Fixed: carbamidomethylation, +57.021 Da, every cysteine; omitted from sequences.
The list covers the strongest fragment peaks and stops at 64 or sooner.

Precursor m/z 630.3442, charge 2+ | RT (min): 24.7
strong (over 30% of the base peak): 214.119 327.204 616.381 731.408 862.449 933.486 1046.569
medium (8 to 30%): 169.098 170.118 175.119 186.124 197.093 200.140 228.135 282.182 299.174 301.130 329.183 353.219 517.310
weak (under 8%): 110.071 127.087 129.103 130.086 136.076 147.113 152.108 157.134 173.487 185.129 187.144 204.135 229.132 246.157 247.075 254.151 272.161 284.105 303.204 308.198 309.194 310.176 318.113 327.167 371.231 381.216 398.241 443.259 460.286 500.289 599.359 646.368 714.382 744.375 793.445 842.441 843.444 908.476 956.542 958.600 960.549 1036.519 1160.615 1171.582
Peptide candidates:
  VNLAMDVGK[hydroxyisobutyryl]AR (confidence 0.90)
Mods: hydroxyisobutyrylation on K9
Formula: C53H94N16O17S
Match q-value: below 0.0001
Taxon: Mus musculus
Order not shown by the fragments: none
Peak identities:
m/z 175.119: y1+
m/z 246.157: y2+
m/z 460.286: y3+
m/z 517.310: y4+
m/z 616.381: y5+
m/z 731.408: y6+
m/z 862.449: y7+
m/z 933.486: y8+
m/z 1046.569: y9+
m/z 1160.615: y10+
m/z 214.119: b2+
m/z 327.204: b3+
m/z 398.241: b4+
m/z 229.132: y2-NH3+
m/z 443.259: y3-NH3+
m/z 500.289: y4-NH3+
m/z 599.359: y5-NH3+
m/z 714.382: y6-NH3+
m/z 197.093: b2-NH3+
m/z 309.194: b3-H2O+
m/z 310.176: b3-NH3+
m/z 381.216: b4-NH3+
m/z 186.124: a2+
m/z 157.134: internal-LA-CO
m/z 185.129: internal-LA
m/z 200.140: internal-NL-CO
m/z 228.135: internal-NL
m/z 247.075: internal-MD
m/z 272.161: internal-GK[hydroxyisobutyryl]
m/z 299.174: internal-NLA
m/z 318.113: internal-AMD
m/z 371.231: internal-VGK[hydroxyisobutyryl]

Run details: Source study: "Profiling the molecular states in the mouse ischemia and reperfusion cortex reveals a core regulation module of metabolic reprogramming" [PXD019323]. The sample is from Mus musculus. The digesting enzyme was trypsin. Fragmentation was carried out by HCD, with Q Exactive Plus as the instrument.